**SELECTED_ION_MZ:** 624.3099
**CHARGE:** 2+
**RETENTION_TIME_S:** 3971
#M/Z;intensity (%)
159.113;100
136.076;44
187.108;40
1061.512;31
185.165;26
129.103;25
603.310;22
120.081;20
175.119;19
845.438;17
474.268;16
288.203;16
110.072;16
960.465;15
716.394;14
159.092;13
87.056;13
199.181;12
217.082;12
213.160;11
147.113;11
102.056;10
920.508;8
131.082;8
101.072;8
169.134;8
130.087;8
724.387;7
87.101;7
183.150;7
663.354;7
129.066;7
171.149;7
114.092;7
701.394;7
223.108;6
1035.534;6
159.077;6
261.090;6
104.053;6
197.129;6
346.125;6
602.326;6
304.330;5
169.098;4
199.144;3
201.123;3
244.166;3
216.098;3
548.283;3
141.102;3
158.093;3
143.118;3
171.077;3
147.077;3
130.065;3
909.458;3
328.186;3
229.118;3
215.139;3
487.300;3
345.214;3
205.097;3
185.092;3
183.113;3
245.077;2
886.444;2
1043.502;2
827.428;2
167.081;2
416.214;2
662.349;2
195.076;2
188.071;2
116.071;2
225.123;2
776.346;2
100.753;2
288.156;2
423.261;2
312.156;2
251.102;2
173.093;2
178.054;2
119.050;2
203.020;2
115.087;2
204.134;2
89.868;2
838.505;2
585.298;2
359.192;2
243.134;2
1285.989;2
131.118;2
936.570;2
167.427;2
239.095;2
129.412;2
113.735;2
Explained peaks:
- 102.06: imm(E)
- 158.09: y1-NH3+
- 159.11: a2+
- 169.10: b2-H2O+
- 175.12: y1+
- 187.11: b2+
- 288.16: b3+
- 288.20: y2+
- 346.13: internal-TDE
- 474.27: y4+
- 585.30: y5-H2O+
- 603.31: y5+
- 716.39: y6+
- 827.43: y7-H2O+
- 845.44: y7+
- 960.47: y8+
- 1043.50: y9-H2O+
- 1061.51: y9+
Match: SVTDELEGELR
Estimated confidence: high
Alternative assignments: none in contention
Chemical formula: C51H86N14O22
Calculated monoisotopic mass: 1246.6041 Da
Mass error: +0.9 ppm
Bond coverage: 8 of 10
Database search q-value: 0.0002
Neutral mass: 1246.605 Da

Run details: Digestion enzyme: trypsin. The mass spectrometer was Q Exactive.